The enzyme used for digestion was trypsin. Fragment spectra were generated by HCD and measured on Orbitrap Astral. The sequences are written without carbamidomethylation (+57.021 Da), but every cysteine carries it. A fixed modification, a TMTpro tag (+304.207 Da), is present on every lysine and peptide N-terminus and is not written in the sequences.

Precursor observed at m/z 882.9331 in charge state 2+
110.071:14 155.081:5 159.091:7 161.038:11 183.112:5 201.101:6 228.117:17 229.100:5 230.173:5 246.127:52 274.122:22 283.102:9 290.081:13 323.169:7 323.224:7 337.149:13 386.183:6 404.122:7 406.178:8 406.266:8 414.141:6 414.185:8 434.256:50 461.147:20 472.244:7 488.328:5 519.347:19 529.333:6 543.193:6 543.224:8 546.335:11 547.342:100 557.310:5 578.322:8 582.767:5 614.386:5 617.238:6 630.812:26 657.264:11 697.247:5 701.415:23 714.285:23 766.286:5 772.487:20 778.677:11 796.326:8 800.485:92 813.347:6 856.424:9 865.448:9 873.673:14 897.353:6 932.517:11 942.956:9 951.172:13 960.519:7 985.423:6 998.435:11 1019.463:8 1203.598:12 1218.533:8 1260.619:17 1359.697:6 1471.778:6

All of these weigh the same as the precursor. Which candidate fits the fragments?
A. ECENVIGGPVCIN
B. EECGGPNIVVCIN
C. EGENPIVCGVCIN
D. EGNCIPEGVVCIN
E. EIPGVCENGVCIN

Selected: E, EIPGVCENGVCIN. Matched b and y ions per candidate: 4 for A, 4 for B, 5 for C, 4 for D and 10 for E.

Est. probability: 99%
Fragment matches: 406.178 is y3 | 1218.533 is y11 | 434.256 is b1 | 547.342 is b2 | 701.415 is b4 | 800.485 is b5 | 960.519 is b6 | 1203.598 is b8 | 1260.619 is b9 | 1359.697 is b10 | 529.333 is b2-H2O | 406.266 is a1 | 519.347 is a2 | 772.487 is a5 | 932.517 is a6 | 155.081 is internal PG | 246.127 is internal CI-CO | 274.122 is internal CI | 290.081 is internal CE | 404.122 is internal CEN | 414.185 is internal PGVC | 461.147 is internal CENG | 543.224 is internal PGVCE | 657.264 is internal PGVCEN